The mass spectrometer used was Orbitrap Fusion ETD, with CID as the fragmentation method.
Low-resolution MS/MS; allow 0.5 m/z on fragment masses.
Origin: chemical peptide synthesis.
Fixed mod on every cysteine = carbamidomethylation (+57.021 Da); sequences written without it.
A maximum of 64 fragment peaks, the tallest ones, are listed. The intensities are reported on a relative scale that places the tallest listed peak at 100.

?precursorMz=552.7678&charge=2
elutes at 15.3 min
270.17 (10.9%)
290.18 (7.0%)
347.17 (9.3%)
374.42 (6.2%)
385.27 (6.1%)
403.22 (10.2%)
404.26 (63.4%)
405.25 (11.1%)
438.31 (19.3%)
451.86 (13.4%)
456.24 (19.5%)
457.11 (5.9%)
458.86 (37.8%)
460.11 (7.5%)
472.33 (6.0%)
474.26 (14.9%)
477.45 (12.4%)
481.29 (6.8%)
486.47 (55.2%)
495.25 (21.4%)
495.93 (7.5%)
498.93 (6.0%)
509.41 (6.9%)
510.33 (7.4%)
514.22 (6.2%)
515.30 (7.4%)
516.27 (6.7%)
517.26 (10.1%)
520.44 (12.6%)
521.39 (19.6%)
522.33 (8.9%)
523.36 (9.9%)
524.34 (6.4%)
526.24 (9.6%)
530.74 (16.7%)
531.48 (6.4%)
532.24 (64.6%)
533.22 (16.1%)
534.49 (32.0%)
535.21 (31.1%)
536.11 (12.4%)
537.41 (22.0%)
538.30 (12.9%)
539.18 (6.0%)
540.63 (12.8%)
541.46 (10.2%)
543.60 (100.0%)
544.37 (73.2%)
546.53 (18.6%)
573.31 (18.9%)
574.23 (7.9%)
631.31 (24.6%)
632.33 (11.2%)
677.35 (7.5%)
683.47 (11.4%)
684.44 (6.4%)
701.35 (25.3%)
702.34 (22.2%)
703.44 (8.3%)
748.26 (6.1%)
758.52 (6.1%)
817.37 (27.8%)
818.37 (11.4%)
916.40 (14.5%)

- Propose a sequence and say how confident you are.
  {"STVDAVQGGRD": "99%"}

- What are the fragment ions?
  [(290.18, "y(2)"), (347.17, "y(3)"), (404.26, "y(4)"), (532.24, "y(5)"), (631.31, "y(6)"), (702.34, "y(7)"), (817.37, "y(8)"), (916.40, "y(9)"), (458.86, "y(9) 2+"), (509.41, "y(10) 2+"), (403.22, "b(4)"), (474.26, "b(5)"), (573.31, "b(6)"), (701.35, "b(7)"), (486.47, "b(10) 2+"), (514.22, "y(5)-H2O"), (515.30, "y(5)-NH3"), (270.17, "b(3)-H2O"), (385.27, "b(4)-H2O"), (456.24, "b(5)-H2O"), (543.60, "prec-H2O 2+"), (405.25, "y(4) iso1"), (457.11, "b(5)-H2O iso1"), (533.22, "y(5) iso1"), (574.23, "b(6) iso1"), (632.33, "y(6) iso1"), (703.44, "y(7) iso1"), (818.37, "y(8) iso1")]

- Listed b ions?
  b4, b5, b6, b7 and b10.

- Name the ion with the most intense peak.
  Assignment for m/z 543.60: prec-H2O 2+, i.e. the whole peptide after loss of water.

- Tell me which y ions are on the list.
  y2, y3, y4, y5, y6, y7, y8, y9 and y10.